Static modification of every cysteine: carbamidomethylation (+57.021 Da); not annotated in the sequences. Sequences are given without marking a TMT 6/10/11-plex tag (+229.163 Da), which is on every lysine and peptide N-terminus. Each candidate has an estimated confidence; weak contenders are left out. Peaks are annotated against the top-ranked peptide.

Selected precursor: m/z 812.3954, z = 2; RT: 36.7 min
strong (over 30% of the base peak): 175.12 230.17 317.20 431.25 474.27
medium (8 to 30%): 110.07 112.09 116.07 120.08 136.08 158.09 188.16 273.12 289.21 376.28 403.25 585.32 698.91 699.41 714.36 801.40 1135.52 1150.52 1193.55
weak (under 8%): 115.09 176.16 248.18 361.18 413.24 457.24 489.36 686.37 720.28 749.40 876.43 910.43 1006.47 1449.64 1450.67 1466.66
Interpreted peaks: 175.12 is y(1) +R, 361.18 is y(3) +AD, 474.27 is y(4) +L, 910.43 is y(8), 1193.55 is y(11) +PGE, 317.20 is b(1) +S, 431.25 is b(2) +N, 585.32 is b(4) +PG, 714.36 is b(5) +E, 801.40 is b(6) +S, 1150.52 is b(9) +SFD, 158.09 is y(1)-NH3, 273.12 is y(2)-NH3, 457.24 is y(4)-NH3, 413.24 is b(2)-H2O, 289.21 is a(1), 403.25 is a(2), 686.37 is a(5), 112.09 is Imm-R-NH3, 120.08 is Imm-F, 230.17 is intact tag
Rank 1: SNPGESSFDLADR, near certain, 99%
Molecular formula: C65[13C]4H107N18[15N]O26; Theoretical neutral mass: 1622.7739 Da; Error: +1.4 ppm; Cleavages seen: 8 of 12; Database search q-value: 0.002; Precursor neutral mass: 1622.776 Da; Peptide ends: one end was not made by the enzyme

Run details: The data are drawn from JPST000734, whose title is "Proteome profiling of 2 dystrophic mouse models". Organism(s): Mus musculus. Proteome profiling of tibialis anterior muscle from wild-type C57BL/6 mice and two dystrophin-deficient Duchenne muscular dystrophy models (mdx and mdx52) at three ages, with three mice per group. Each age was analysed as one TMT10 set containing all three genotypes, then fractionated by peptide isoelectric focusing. Digested with trypsin. MS instrument: Q Exactive | fragmentation: HCD.